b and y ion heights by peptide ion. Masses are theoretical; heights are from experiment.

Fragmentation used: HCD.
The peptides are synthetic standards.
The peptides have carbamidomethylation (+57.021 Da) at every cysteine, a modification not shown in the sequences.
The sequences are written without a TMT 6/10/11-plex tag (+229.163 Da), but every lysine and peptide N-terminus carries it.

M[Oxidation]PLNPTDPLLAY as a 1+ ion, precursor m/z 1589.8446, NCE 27
[377.206, 9] [b(1)]
[576.339, 3] [y(5)]
[587.342, 7] [b(3)]
[701.385, 29] [b(4)]
[798.438, 1] [b(5)]
[889.467, 10] [y(8)]
[899.486, 8] [b(6)]
[1003.509, 4] [y(9)]
[1014.513, 100] [b(7)]
[1111.566, 1] [b(8)]
[1213.646, 22] [y(11)]
[1224.650, 11] [b(9)]
[1337.734, 20] [b(10)]
[1408.771, 22] [b(11)]

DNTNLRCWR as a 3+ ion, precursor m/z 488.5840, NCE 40
[175.119, 100] [y(1)]
[261.118, 3] [y(3) 2+]
[339.169, 2] [y(4) 2+]
[345.197, 63] [b(1)]
[361.198, 30] [y(2)]
[395.711, 8] [y(5) 2+]
[452.732, 6] [y(6) 2+]
[459.240, 75] [b(2)]
[472.262, 22] [b(6) 2+]
[503.256, 5] [y(7) 2+]
[521.229, 83] [y(3)]
[552.277, 12] [b(7) 2+]
[560.288, 100] [b(3)]
[674.331, 44] [b(4)]
[787.415, 15] [b(5)]

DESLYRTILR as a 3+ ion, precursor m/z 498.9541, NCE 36
[175.119, 100] [y(1)]
[288.203, 14] [y(2)]
[329.722, 5] [y(5) 2+]
[345.197, 28] [b(1)]
[401.287, 19] [y(3)]
[411.253, 7] [y(6) 2+]
[467.795, 5] [y(7) 2+]
[474.240, 40] [b(2)]
[497.264, 26] [b(6) 2+]
[502.335, 60] [y(4)]
[511.311, 46] [y(8) 2+]
[547.788, 39] [b(7) 2+]
[561.272, 91] [b(3)]
[575.833, 70] [y(9) 2+]
[604.330, 59] [b(8) 2+]
[660.872, 49] [b(9) 2+]
[674.356, 70] [b(4)]
[837.419, 14] [b(5)]
[1207.652, 2] [b(8)]